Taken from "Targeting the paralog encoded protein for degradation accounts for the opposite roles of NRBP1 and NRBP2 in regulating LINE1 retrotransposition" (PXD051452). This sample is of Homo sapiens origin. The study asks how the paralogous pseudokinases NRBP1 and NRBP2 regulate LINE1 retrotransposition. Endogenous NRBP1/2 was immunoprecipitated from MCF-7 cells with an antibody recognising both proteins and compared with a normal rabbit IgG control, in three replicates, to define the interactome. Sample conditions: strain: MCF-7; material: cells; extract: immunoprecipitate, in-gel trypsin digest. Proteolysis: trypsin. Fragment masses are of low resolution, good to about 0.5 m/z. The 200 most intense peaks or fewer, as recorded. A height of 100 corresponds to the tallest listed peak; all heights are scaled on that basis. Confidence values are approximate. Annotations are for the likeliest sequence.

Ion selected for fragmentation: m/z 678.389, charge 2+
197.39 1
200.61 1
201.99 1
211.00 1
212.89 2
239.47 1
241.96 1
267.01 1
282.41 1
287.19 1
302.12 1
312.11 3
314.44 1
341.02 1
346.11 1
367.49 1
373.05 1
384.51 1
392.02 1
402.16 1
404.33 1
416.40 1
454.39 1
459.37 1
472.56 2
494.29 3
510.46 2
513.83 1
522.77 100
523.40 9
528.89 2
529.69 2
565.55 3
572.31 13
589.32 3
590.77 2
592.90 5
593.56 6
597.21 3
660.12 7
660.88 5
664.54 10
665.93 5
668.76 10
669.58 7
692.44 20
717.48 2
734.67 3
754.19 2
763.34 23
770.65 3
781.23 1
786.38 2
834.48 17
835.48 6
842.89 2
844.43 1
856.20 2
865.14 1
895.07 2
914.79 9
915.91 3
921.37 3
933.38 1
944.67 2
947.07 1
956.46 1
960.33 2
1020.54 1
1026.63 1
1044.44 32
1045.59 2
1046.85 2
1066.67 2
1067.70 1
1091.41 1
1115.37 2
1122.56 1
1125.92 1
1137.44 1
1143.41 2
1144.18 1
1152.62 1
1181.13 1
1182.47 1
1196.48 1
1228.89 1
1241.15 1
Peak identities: 522.77 -> y10++, 1044.44 -> y10, 763.34 -> y7, 692.44 -> y6, 834.48 -> y8, 572.31 -> y11++, 664.54 -> b7, 593.56 -> b6, 835.48 -> y8 M+1, 565.55 -> a6, 312.11 -> b3, 1045.59 -> y10 M+1
Best match: VLVPLAAPSM(ox)SVR
ID confidence: fairly high
Elemental formula: C60H106N16O17S; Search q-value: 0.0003; Protein's organism: Homo sapiens; Measured neutral mass: 1354.763 Da; Order taken from the database: V1-L2, P4-L5, P8-R13